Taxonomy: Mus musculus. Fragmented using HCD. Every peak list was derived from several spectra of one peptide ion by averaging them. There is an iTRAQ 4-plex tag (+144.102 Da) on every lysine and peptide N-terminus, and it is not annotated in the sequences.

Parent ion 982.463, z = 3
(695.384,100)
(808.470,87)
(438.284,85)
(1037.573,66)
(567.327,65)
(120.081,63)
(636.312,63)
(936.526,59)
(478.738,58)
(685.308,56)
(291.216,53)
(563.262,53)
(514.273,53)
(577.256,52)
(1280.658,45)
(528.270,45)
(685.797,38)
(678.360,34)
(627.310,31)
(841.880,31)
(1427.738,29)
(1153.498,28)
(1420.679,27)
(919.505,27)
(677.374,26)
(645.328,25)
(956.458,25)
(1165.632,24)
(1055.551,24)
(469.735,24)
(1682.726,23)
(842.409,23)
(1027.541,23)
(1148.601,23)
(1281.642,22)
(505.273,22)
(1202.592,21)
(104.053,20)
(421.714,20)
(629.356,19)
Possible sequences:
* RAGAEGSS[+79.9663]NVFSMFDQTQIQEFK (0.60)
* RAGAEGS[+79.9663]SNVFSMFDQTQIQEFK (0.40)
Organism: Mus musculus
Assignments (best match): 695.38 [y4], 808.47 [y5], 438.28 [y2], 1037.57 [y7], 567.33 [y3], 120.08 [imm F], 936.53 [y6], 478.74 [b9-H3PO4^2], 685.31 [b12-H2O^2], 291.22 [y1], 577.26 [b10^2], 1280.66 [y9], 528.27 [b10-H3PO4^2], 685.80 [b12-NH3^2], 678.36 [y4-NH3], 841.88 [b15-H3PO4^2], 1427.74 [y10], 1153.50 [b10], 1420.68 [b13-H3PO4], 919.51 [y6-NH3], 677.37 [y4-H2O], 645.33 [b12-H3PO4^2], 956.46 [b9-H3PO4], 1165.63 [y8], 1055.55 [b10-H3PO4], 842.41 [b8-H3PO4], 1148.60 [y8-NH3], 1281.64 [y9+i], 1202.59 [b11-H3PO4], 104.05 [imm M], 421.71 [b8-H3PO4^2], 629.36 [b5]